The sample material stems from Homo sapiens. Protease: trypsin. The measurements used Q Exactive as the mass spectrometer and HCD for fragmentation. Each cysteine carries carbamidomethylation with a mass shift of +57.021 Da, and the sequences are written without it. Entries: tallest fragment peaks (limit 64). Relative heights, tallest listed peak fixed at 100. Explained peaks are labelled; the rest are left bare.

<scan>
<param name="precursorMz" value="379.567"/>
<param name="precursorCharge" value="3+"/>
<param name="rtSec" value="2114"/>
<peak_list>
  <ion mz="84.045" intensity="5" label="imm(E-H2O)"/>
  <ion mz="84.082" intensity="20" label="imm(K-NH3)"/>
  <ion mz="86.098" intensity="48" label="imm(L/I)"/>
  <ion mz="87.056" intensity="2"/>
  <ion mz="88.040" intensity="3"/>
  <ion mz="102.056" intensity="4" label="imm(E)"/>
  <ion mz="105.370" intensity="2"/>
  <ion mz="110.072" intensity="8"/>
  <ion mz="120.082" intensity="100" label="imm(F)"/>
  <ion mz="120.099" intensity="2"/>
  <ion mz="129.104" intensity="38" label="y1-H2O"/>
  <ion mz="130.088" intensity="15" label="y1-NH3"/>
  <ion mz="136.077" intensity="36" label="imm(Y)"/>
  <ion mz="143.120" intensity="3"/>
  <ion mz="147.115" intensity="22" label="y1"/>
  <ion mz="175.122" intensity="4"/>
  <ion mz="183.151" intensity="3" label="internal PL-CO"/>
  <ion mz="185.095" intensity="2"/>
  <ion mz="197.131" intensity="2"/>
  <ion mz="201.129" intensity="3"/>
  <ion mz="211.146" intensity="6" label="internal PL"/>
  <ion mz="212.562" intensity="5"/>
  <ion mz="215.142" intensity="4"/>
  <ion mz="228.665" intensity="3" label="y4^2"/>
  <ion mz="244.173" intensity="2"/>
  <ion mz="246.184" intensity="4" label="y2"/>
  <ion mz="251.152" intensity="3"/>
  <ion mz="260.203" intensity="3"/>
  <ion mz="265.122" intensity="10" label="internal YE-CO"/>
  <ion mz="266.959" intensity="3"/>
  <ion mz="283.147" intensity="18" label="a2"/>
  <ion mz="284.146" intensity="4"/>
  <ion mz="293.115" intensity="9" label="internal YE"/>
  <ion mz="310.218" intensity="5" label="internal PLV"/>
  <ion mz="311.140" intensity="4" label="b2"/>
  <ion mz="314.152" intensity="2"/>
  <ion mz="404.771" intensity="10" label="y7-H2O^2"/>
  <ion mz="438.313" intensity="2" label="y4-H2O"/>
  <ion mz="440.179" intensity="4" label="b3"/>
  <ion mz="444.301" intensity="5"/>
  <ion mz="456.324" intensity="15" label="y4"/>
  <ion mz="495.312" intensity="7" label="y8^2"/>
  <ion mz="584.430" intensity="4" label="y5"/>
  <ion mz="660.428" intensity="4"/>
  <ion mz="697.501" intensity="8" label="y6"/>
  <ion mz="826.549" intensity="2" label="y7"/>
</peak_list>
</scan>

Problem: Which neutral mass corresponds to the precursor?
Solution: Take the m/z, subtract 1.00728, multiply what remains by 3, and you get 1135.679 Da.

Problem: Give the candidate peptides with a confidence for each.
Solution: FYEIKPLVK (very high)

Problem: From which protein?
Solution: BTB/POZ domain-containing protein KCTD14 (KCTD14, Q9BQ13), residues 112 to 120.

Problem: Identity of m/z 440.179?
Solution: Identity of m/z 440.179: b3 - the first 3 residues (FYE), charge 1+.

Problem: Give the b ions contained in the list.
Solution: b2 and b3.